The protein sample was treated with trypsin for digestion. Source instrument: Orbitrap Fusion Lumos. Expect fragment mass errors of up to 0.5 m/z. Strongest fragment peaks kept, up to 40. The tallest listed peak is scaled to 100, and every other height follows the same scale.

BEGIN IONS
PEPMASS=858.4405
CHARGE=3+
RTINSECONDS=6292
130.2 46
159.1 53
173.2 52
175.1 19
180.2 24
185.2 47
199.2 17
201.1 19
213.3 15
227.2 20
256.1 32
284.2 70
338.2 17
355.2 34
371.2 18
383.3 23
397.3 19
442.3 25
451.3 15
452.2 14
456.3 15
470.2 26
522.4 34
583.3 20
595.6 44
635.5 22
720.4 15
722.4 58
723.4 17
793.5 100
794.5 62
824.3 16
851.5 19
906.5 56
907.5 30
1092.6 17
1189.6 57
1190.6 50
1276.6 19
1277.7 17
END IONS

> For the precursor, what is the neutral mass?
2572.300 Da, the result of (m/z minus 1.00728) times 3.

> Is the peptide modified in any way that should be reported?
No modifications to list.

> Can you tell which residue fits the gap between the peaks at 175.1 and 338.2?
The spacing of 163.1 matches tyrosine (Y), whose residue mass is 163.1.

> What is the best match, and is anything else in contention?
TVPEGVSPEQSWSPWIASLAIYR - almost certain, 99%

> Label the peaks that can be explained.
159.1 imm W | 173.2 a2 | 175.1 y1 | 201.1 b2 | 338.2 y2 | 397.3 y7^2 | 451.3 y3 | 456.3 a5 | 522.4 y4 | 583.3 b6 | 595.6 y10^2 | 635.5 y5 | 722.4 y6 | 723.4 y6 13C | 793.5 y7 | 794.5 y7 13C | 906.5 y8 | 907.5 y8 13C | 1092.6 y9 | 1189.6 y10 | 1190.6 y10 13C | 1276.6 y11 | 1277.7 y11 13C